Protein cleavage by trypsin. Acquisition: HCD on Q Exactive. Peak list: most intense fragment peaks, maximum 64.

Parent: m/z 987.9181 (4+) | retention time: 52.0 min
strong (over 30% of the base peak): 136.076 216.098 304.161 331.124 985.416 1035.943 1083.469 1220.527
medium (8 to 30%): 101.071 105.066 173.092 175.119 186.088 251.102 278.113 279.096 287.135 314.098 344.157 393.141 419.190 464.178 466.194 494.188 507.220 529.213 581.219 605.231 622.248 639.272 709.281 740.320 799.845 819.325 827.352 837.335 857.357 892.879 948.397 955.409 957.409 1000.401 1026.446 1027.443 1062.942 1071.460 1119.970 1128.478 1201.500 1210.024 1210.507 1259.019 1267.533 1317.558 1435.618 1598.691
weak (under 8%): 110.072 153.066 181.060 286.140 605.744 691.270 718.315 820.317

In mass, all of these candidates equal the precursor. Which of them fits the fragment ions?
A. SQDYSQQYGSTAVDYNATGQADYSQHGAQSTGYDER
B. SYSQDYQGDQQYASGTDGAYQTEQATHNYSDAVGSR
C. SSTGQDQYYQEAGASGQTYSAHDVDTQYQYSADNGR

Answer: A
Matched b and y ion counts: 28 for A, 5 for B and 3 for C.

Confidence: 99%
Fragment ions: y_2 304.161, immonium Y 136.076, y_18^2+ 985.416, y_10 1083.469, b_3 331.124, y_19^2+ 1035.943, b_2 216.098, y_11 1220.527, y_20^2+ 1071.460, y_16^2+ 892.879, y_7 827.352, int YS 251.102, y_1 175.119, b_7 837.335, y_23^2+ 1267.533, y_21^2+ 1128.478, b_4 494.188, y_14^2+ 799.845, y_15^2+ 857.357, y_5 639.272, immonium Q 101.071, b_8 1000.401, int DY 279.096, y_8 955.409, a_4 466.194, b_6 709.281, y_9 isotope 1027.443, y_23-17^2+ 1259.019, int YN 278.113, y_9 1026.446, int NA 186.088, y_6 740.320, int DYN 393.141, y_13 1435.618, y_21-17^2+ 1119.970, y_2-17 287.135, int DYNA 464.178, int SQQ 344.157, y_3 419.190, b_3-17 314.098, y_20-17^2+ 1062.942, b_7-18 819.325, y_17-17^2+ 948.397, y_14 1598.691, y_5-17 622.248, int YSQQ 507.220, int TA 173.092, y_22-17^2+ 1201.500, b_5 581.219, y_13^2+ 718.315, b_7-17 820.317, b_6-18 691.270, int AVD 286.140, immonium H 110.072